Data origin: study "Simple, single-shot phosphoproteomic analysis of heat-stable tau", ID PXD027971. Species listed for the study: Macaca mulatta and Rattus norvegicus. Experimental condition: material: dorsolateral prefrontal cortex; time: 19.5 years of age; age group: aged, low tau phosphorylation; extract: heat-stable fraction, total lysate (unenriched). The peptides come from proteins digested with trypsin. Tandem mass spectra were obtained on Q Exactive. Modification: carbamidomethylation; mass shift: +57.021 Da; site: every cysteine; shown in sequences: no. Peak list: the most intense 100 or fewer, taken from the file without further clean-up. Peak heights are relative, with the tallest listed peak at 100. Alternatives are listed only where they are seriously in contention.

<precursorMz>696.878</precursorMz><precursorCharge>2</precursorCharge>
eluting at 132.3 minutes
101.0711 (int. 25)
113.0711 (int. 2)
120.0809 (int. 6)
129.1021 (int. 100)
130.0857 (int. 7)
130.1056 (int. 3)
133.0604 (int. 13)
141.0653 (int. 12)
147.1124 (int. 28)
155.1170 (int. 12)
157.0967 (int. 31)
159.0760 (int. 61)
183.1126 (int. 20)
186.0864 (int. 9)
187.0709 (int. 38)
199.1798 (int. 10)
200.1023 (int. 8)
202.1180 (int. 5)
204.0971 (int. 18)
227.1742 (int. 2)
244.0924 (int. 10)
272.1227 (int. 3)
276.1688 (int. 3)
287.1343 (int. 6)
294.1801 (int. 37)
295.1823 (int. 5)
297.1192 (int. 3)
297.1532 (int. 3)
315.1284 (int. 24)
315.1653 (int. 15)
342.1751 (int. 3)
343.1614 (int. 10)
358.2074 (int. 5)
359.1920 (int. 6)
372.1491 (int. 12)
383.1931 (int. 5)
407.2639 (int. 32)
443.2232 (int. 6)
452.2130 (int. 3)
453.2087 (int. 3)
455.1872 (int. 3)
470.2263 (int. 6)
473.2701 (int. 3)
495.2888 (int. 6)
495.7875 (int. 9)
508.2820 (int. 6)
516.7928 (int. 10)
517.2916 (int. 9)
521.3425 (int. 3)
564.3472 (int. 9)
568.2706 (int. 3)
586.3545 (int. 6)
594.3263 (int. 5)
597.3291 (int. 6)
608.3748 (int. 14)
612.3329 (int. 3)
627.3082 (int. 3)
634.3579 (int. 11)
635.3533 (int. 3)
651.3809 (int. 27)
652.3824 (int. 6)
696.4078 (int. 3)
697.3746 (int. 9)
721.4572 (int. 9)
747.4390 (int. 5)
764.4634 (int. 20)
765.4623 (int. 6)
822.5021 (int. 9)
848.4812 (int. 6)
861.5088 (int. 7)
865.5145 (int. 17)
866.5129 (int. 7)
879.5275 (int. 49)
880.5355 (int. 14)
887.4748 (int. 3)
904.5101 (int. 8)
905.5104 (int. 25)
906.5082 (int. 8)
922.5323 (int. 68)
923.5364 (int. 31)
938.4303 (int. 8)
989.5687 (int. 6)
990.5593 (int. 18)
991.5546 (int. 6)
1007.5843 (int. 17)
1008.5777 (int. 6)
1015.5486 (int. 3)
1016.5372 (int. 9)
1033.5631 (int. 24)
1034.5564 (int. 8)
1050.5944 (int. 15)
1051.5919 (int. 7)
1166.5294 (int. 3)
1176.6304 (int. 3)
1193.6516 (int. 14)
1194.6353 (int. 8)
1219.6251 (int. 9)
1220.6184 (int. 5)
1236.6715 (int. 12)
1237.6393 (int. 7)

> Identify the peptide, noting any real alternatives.
#1 GVDAQGTLSR(+0.98)IFK	fairly high, 90%

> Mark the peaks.
129.1021 (a2) | 922.5323 (y8) | 159.0760 (int. GT) | 187.0709 (int. DA) | 294.1801 (y2) | 407.2639 (y3) | 923.5364 (y8+i) | 157.0967 (b2) | 147.1124 (y1) | 651.3809 (y5) | 905.5104 (y8-NH3) | 101.0711 (immonium Q) | 315.1284 (int. DAQ) | 1033.5631 (y9-NH3) | 764.4634 (y6) | 865.5145 (y7) | 1050.5944 (y9) | 315.1653 (a4) | 372.1491 (int. DAQG) | 141.0653 (int. GT-H2O) | 634.3579 (y5-NH3) | 516.7928 (y9-H2O(2+)) | 343.1614 (b4) | 564.3472 (y4) | 186.0864 (int. QG) | 517.2916 (y9-H2O(2+)+i) | 1219.6251 (y11-NH3) | 200.1023 (int. AQ) | 906.5082 (y8-NH3+i) | 1051.5919 (y9+i) | 130.0857 (y1-NH3) | 866.5129 (y7+i) | 765.4623 (y6+i) | 652.3824 (y5+i) | 120.0809 (immonium F) | 359.1920 (int. GTLS) | 287.1343 (int. QGT) | 848.4812 (y7-NH3) | 1220.6184 (y11-NH3+i) | 295.1823 (y2+i) | 358.2074 (int. LSR(+0.98)) | 747.4390 (y6-NH3) | 276.1688 (y2-H2O) | 130.1056 (a2+i) | 272.1227 (b3) | 453.2087 (b5-H2O)

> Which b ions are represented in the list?
b2, b3 and b4.

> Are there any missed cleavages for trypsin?
No.

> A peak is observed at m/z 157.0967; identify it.
m/z 157.0967 is identified as b2, representing the first 2 residues (GV), charge 1+.

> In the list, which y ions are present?
y1, y2, y3, y4, y5, y6, y7, y8 and y9.